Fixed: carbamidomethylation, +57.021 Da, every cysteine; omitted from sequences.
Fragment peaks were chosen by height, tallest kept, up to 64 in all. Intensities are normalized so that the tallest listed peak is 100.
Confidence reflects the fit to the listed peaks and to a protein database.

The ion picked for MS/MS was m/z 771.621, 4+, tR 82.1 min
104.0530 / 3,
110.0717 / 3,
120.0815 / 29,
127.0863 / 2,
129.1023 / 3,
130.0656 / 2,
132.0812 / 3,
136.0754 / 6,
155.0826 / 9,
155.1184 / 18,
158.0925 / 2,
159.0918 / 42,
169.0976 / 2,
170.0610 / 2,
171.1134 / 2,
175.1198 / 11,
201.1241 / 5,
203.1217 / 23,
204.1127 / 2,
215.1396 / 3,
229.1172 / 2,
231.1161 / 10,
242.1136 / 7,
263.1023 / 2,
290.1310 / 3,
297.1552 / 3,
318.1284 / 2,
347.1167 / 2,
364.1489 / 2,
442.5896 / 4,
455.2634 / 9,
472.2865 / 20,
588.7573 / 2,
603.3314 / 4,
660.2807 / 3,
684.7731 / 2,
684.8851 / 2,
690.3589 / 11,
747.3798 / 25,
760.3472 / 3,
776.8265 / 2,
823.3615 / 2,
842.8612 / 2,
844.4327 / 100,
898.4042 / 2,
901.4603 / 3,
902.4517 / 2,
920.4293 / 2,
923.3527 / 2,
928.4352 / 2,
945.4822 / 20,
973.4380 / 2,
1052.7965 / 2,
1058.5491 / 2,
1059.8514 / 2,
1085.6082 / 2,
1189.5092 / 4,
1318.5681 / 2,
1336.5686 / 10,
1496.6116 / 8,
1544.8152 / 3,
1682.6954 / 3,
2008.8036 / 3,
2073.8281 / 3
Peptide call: VMWCFYEHPAIDFTDIITPGSMPSLR - fairly high, 90%
Chemical formula: C141H207N33O39S3; Matched intensity: 76%; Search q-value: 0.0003; Measured neutral mass: 3082.455 Da; Order not fixed by the main ion series: V1-M2, W3-I17, P23-L25
Assignments:
- Imm-M, 104.0530
- Imm-H, 110.0717
- Imm-F, 120.0815
- internal-PG-CO, 127.0863
- Imm-Y, 136.0754
- internal-PG, 155.0826
- y1-NH3, 158.0925
- Imm-W, 159.0918
- internal-PA, 169.0976
- y1, 175.1198
- internal-SL, 201.1241
- a2, 203.1217
- internal-IT, 215.1396
- internal-ID, 229.1172
- b2, 231.1161
- internal-PGS, 242.1136
- internal-DF, 263.1023
- internal-MW-CO, 290.1310
- internal-MW, 318.1284
- internal-WC, 347.1167
- internal-DFT, 364.1489
- y4-NH3, 455.2634
- y4, 472.2865
- y5, 603.3314
- y6, 690.3589
- y7, 747.3798
- y8, 844.4327
- y9, 945.4822

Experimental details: Conditions of this sample: material: cell pellet. Protein digestion was performed with trypsin. Analysis was carried out on Q Exactive.